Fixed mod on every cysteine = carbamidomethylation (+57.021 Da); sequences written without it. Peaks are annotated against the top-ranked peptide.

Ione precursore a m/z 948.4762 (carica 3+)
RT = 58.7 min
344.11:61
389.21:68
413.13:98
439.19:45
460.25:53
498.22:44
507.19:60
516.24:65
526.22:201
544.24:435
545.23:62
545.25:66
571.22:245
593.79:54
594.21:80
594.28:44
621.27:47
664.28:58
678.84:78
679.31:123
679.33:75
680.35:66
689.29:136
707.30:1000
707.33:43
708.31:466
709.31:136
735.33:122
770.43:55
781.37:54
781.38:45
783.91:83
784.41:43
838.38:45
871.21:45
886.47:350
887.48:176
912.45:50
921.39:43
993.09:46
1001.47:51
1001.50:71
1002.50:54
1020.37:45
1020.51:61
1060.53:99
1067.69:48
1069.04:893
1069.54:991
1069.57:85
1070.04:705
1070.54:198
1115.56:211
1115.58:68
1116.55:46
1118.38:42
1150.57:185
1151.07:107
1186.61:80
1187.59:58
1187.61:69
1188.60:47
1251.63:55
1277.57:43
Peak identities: b3 = 344.11, y3 = 389.21, b4-H2O = 413.13, y4 = 460.25, a5 = 516.24, b5-H2O = 526.22, b5 = 544.24, b5 isotope = 545.23, y11(2+) = 593.79, b6-H2O = 689.29, b6 = 707.30, y14(2+) or b14-H2O(2+) = 735.33, y15(2+) = 783.91, y8 = 886.47, y8 isotope = 887.48, y9 = 1001.50, y9 isotope = 1002.50, y20(2+) = 1020.51, y21-NH3(2+) or y21-H2O(2+) = 1060.53, y21(2+) = 1069.54, y10 = 1115.56, y22(2+) = 1150.57, y11 = 1186.61, y11 isotope = 1187.59, b12 = 1277.57
Candidates:
1. DLDSLYPGGPFDPLGLANDPDTLAELK, confident
PTMs: none
Elemental formula: C128H195N29O44
Calculated monoisotopic mass: 2842.3913 Da
Share of listed intensity explained: 51%
Bond coverage: 11 of 26
Precursor neutral mass: 2842.407 Da
Residues whose order the peaks leave open: D1-D3, S4-L5, G8-D12, P13-L16, P20-L23, E25-K27

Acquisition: Source organism: Euglena gracilis. Conditions of this sample: strain: NIES-48; material: cells; treatment: anaerobic (sealed, dark, no shaking, 2 days); medium: nitrogen-free modified Cramer-Myers medium pH 3.5; extract: K-epsilon-GG ubiquitin remnant peptide enrichment; method: timsTOF HT, 60 min gradient, DDA. The digest was prepared with trypsin. Expect fragment mass errors of up to 0.5 m/z.